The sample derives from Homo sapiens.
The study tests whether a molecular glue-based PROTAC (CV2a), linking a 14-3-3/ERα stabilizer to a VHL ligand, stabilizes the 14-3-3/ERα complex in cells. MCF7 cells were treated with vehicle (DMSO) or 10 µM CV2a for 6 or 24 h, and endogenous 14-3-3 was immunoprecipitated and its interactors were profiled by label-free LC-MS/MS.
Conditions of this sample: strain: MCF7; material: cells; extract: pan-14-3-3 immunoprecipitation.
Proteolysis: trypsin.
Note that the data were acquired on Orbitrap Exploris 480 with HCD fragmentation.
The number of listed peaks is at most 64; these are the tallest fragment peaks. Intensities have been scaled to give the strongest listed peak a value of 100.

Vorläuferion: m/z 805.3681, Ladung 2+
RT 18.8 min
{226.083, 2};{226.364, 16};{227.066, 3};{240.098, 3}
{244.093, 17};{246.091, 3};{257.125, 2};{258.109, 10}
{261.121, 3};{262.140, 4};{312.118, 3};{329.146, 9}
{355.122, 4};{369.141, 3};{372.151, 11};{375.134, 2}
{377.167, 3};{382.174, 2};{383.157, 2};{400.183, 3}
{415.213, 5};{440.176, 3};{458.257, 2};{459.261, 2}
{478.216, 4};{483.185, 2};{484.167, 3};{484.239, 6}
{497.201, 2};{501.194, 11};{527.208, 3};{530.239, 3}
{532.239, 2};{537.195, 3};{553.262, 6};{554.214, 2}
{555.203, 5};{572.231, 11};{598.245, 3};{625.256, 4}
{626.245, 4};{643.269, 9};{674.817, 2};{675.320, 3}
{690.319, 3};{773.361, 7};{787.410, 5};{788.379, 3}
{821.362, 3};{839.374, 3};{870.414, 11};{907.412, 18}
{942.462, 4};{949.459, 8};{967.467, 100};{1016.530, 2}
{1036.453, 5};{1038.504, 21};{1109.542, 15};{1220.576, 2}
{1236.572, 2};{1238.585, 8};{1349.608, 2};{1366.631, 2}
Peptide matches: {"DQQEAAPPGSVDHMK": "confident"}
Calculated monoisotopic mass: 1608.7202 Da
Mass error: +0.9 ppm
Explained intensity: 73%
Bonds covered: 9 of 14
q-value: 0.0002
Protein's organism: Homo sapiens
Residues the ladder does not order: D1-Q2, G9-V11, H13-K15
Fragment annotation: b2-H2O 226.083; b2-NH3 227.066; internal QE-H2O 240.098; b2 244.093; internal QQ 257.125; internal QE 258.109; internal QEA 329.146; b3-NH3 355.122; b3 372.151; internal QEAA 400.183; y3 415.213; b4-H2O 483.185; b4-NH3 484.167; y9²⁺ 484.239; b4 501.194; y4 530.239; internal PPGSVD 553.262; b5-NH3 555.203; b5 572.231; b6-H2O 625.256; b6-NH3 626.245; b6 643.269; y13-H2O²⁺ 674.817; y13-H2O²⁺ M+1 675.320; y7 773.361; y8 870.414; y9-H2O 949.459; y9 967.467; y10 1038.504; y11 1109.542; y12-H2O 1220.576; y12 1238.585; y13-NH3 1349.608; y13 1366.631
Looks chimeric with: MNESLEPSSSSGSNGK (2+, m/z 805.85): b2 246.091; b3 375.134; y10 907.412; y11 1036.453; y13 1236.572